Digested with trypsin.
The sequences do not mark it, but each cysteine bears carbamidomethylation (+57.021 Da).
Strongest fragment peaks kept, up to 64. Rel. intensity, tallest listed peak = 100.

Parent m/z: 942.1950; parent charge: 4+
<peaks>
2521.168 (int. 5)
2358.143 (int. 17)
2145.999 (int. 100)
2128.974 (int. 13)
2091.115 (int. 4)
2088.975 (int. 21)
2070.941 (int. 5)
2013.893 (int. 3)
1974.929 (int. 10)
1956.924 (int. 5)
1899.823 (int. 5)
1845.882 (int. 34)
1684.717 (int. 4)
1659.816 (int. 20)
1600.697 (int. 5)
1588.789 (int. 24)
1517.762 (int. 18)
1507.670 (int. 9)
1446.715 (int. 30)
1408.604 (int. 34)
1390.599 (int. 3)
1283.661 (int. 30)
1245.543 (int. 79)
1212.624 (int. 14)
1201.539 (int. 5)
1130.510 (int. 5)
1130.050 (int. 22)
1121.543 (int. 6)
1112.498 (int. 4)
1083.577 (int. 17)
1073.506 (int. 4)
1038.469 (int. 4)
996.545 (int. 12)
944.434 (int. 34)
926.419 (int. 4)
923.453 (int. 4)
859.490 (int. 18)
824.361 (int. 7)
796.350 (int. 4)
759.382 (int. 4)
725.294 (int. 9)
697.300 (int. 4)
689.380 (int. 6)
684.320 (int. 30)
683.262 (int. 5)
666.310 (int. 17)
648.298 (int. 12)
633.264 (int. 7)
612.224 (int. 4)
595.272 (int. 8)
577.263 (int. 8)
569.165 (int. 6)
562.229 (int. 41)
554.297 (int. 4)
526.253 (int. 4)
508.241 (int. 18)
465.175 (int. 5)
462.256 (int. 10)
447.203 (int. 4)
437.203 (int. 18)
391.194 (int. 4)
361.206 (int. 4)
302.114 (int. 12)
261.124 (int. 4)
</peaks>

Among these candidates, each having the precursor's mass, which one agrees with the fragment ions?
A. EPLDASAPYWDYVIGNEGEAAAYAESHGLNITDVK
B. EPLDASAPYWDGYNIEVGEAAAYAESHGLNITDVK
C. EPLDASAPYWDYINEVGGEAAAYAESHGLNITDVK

A; EPLDASAPYWDYVIGNEGEAAAYAESHGLNITDVK.

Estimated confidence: 99%
Labelled peaks:
2146.00,y21
1245.54,b11
562.23,internal PYWD
944.43,b9
1845.88,y18
1408.60,b12
1446.72,y13
684.32,b7
1283.66,y12
1588.79,y15
1130.05,y22++
2088.98,y20
1659.82,y16
508.24,b5-H2O
859.49,y8
437.20,b4-H2O
1517.76,y14
2358.14,y23
1083.58,y10
666.31,b7-H2O
1212.62,y11
2128.97,y21-NH3
996.55,y9
302.11,internal WD
1974.93,y19
462.26,y4
1507.67,b13
725.29,internal PYWDY
595.27,b6-H2O
824.36,internal PYWDYV
689.38,y6
1121.54,y22-NH3++
1130.51,b10
1956.92,y19-H2O
465.18,internal YWD
2070.94,y20-H2O
1073.51,y21++
923.45,y18++
526.25,b5
926.42,b9-H2O
361.21,y3
1112.50,b10-H2O
447.20,internal PYW
261.12,internal PY
759.38,y14++
1390.60,b12-H2O